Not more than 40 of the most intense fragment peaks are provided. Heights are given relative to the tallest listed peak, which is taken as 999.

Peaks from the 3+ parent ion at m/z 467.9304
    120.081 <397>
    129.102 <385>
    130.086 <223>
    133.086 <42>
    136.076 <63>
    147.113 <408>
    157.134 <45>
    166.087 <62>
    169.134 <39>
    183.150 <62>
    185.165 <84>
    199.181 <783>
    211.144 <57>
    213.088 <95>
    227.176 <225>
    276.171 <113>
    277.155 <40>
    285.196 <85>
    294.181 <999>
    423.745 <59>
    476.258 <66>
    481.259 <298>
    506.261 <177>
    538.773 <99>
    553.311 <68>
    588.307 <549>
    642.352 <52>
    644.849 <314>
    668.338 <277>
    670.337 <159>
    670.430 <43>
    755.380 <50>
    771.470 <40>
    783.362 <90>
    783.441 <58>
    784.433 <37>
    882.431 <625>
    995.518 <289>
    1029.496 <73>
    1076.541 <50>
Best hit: LLVDDRALPDFK
Certainty: 99%
Lower-ranked matches: none in contention
PTMs: none
Formula: C64H104N16O19
Monoisotopic mass: 1400.7664 Da
Precursor mass error: +2.1 ppm
Share of listed intensity explained: 70%
Taxon: Homo sapiens
Precursor neutral mass: 1400.769 Da
Order not shown by the fragments: R6-A7, P9-D10
Peak labels:
294.181 y2+
199.181 a2+
588.307 y10++
147.113 y1+
120.081 imm(F)
129.102 y1-H2O+
644.849 y11++
481.259 y8++
227.176 b2+
130.086 y1-NH3+
506.261 y4+
276.171 y2-H2O+
538.773 y9++
213.088 int(PD)
183.150 int(LP-CO)
423.745 y7++
783.441 b7+
211.144 int(LP)
1076.541 y9+
277.155 y2-NH3+

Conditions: Sample: Homo sapiens. Sample details: method: Q Exactive, LC-MS/MS. Fragmentation was carried out by HCD.